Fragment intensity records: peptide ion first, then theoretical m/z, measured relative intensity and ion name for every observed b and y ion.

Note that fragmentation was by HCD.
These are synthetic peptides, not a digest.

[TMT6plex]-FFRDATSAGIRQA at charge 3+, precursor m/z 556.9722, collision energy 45
218.114 : 204 = y2+
340.708 : 284 = b3++
374.215 : 216 = y3+
377.239 : 999 = b1+
398.221 : 534 = b4++
433.740 : 79 = b5++
484.264 : 102 = b6++
487.299 : 182 = y4+
524.307 : 624 = b2+
527.780 : 363 = b7++
544.320 : 704 = y5+
563.298 : 409 = b8++
591.809 : 818 = b9++
615.357 : 511 = y6+
648.351 : 170 = b10++
702.389 : 534 = y7+
803.437 : 431 = y8+
874.474 : 295 = y9+
989.501 : 193 = y10+
1182.610 : 148 = b9+

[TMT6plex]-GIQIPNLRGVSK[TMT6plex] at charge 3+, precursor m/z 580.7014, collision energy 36
287.192 : 176 = b1+
376.276 : 176 = y1+
388.253 : 59 = y5++
400.276 : 294 = b2+
444.795 : 118 = y6++
463.308 : 470 = y2+
528.334 : 940 = b3+
550.343 : 294 = y8++
561.353 : 353 = b8++
562.376 : 176 = y3+
606.885 : 176 = y9++
619.398 : 823 = y4+
641.418 : 999 = b4+
670.914 : 294 = y10++
682.914 : 59 = b11++
727.456 : 118 = y11++
852.514 : 294 = b6+
965.598 : 59 = b7+
1099.678 : 235 = y8+

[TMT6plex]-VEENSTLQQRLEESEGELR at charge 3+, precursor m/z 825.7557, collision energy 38
175.119 : 557 = y1+
288.203 : 999 = y2+
329.239 : 230 = b1+
458.281 : 173 = b2+
474.267 : 288 = y4+
587.324 : 135 = b3+
603.310 : 38 = y5+
609.310 : 19 = y10++
673.339 : 38 = y11++
690.342 : 211 = y6+
701.367 : 96 = b4+
707.878 : 96 = b10++
737.368 : 19 = y12++
764.420 : 19 = b11++
788.399 : 96 = b5+
793.910 : 38 = y13++
819.384 : 154 = y7+
828.941 : 96 = b12++
887.950 : 19 = y15++
889.446 : 154 = b6+
893.463 : 96 = b13++
936.979 : 58 = b14++
944.972 : 58 = y16++
948.427 : 96 = y8+
1001.500 : 96 = b15++
1002.531 : 115 = b7+
1009.493 : 58 = y17++
1030.011 : 77 = b16++
1061.511 : 115 = y9+
1074.014 : 96 = y18++
1094.532 : 211 = b17++
1130.589 : 58 = b8+
1151.074 : 96 = b18++

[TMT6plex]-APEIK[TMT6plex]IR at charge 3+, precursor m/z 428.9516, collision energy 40
175.119 : 999 = y1+
288.203 : 103 = y2+
301.207 : 861 = b1+
323.234 : 17 = y3++
379.776 : 224 = y4++
398.260 : 52 = b2+
444.297 : 52 = y5++
492.824 : 758 = y6++
499.326 : 586 = b5++
527.303 : 706 = b3+
640.387 : 155 = b4+
645.461 : 34 = y3+
758.545 : 52 = y4+
887.588 : 34 = y5+
984.640 : 121 = y6+

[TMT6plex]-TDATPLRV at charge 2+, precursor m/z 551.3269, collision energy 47
118.086 : 40 = y1+
274.187 : 80 = y2+
331.218 : 160 = b1+
446.245 : 999 = b2+
484.324 : 160 = y4+
492.787 : 50 = b7++
517.282 : 709 = b3+
585.372 : 30 = y5+
618.330 : 989 = b4+
656.409 : 400 = y6+
715.382 : 40 = b5+
771.436 : 60 = y7+
828.466 : 90 = b6+

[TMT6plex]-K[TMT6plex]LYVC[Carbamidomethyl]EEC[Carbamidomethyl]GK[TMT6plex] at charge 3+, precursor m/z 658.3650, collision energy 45
294.218 : 999 = b1++
350.760 : 909 = b2++
376.276 : 809 = y1+
432.291 : 959 = b3++
433.297 : 919 = y2+
481.826 : 350 = b4++
561.841 : 180 = b5++
587.428 : 719 = b1+
593.328 : 589 = y3+
626.362 : 140 = b6++
700.512 : 290 = b2+
722.370 : 290 = y4+
851.413 : 190 = y5+
863.576 : 320 = b3+
962.644 : 150 = b4+
1011.444 : 190 = y6+